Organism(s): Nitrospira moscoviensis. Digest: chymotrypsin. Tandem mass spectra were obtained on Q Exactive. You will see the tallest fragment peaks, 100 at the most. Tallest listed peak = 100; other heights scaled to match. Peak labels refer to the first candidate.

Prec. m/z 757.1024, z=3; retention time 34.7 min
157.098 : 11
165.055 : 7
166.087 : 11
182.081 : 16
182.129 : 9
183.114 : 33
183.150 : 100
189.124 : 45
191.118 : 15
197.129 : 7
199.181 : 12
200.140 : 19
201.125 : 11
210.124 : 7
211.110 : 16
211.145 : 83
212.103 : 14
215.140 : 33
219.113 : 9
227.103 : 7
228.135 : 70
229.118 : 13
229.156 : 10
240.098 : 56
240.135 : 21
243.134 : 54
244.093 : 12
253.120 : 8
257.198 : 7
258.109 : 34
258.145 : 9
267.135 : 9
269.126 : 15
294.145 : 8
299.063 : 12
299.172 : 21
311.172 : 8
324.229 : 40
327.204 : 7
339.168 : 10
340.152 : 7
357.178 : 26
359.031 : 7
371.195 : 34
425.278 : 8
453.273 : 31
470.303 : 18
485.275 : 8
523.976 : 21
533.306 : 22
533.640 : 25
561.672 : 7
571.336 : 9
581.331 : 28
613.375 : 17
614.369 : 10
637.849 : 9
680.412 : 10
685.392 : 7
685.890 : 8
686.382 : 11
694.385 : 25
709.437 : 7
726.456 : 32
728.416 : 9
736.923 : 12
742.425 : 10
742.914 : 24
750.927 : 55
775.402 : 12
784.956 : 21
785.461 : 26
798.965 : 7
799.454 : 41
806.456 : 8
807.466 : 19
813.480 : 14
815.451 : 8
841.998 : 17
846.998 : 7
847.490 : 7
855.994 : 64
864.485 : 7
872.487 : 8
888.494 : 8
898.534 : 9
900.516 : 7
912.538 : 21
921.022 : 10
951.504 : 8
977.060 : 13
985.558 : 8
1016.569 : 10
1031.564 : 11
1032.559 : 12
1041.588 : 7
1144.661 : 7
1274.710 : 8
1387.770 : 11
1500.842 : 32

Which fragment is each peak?
189.124 [y2], 200.140 [a2], 210.124 [b2-H2O], 211.110 [b2-NH3], 228.135 [b2], 299.172 [y3-H2O], 324.229 [internal-LLP], 339.168 [b3-H2O], 340.152 [b3-NH3], 357.178 [b3], 371.195 [internal-LEQ], 453.273 [internal-PILE], 485.275 [b4], 581.331 [internal-PILEQ], 613.375 [b5], 637.849 [b11²⁺], 685.392 [y12²⁺], 685.890 [y12²⁺ iso1], 694.385 [b12²⁺], 726.456 [b6], 750.927 [b13²⁺], 799.454 [b14²⁺], 813.480 [b7], 846.998 [b15-H2O²⁺], 847.490 [b15-NH3²⁺], 855.994 [b15²⁺], 900.516 [b8], 912.538 [b16²⁺], 977.060 [b17²⁺], 1031.564 [b9], 1032.559 [b9 iso1], 1387.770 [b12], 1500.842 [b13]

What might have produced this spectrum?
INEKKISSMKDLLPILEQVA
ID confidence: 0.99
Alternatives: none found

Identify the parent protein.
Chaperonin GroEL (groEL, A0A0K2G9S5), residues 221 to 240.

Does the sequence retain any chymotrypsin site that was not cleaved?
2, on the C-terminal side of L12 and L16.

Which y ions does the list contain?
y2 and y12.

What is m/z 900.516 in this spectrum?
The ion b8 gives the peak at m/z 900.516; it corresponds to the first 8 residues (INEKKISS), charge 1+.